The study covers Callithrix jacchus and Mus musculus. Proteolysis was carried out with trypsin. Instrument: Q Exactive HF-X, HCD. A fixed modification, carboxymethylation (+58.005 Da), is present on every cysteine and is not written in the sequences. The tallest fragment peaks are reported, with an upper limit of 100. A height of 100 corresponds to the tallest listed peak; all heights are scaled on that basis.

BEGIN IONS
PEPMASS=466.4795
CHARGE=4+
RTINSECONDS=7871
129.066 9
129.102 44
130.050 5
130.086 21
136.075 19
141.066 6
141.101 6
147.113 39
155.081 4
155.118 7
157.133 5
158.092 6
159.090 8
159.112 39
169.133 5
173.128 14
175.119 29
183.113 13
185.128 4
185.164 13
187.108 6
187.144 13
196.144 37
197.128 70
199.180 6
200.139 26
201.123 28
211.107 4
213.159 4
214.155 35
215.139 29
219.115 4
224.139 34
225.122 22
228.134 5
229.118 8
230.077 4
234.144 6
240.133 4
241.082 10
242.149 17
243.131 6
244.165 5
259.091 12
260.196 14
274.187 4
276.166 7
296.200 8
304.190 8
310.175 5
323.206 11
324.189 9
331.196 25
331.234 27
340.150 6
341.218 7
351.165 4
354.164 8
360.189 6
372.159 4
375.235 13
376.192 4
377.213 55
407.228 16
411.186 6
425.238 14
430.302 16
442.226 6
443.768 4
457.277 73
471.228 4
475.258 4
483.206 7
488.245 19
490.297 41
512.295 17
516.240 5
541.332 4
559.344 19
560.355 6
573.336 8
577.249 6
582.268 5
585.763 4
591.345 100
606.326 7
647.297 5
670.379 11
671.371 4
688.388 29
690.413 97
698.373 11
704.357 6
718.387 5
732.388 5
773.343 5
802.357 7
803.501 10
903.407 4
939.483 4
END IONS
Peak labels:
175.119 y1 +R
488.245 y4 +PSE
903.407 y8
187.108 b2 +SV
158.092 y1-17
718.387 b7-18
159.112 a2
Assignment: SVDLLHASHTGQEPSER
Estimated probability: 0.90
Close rivals: none close
PTMs: none | Formula: C77H123N25O29 | Calculated mass: 1861.8919 Da | Error: -1.6 ppm | Intensity explained: 7% | Bond coverage: 4 of 16 | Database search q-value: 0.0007 | Source protein: Ankyrin repeat and sterile alpha motif domain-containing protein 1B (ANKS1B, F6YQ59) | Protein positions: 1223-1239 | Organism: Callithrix jacchus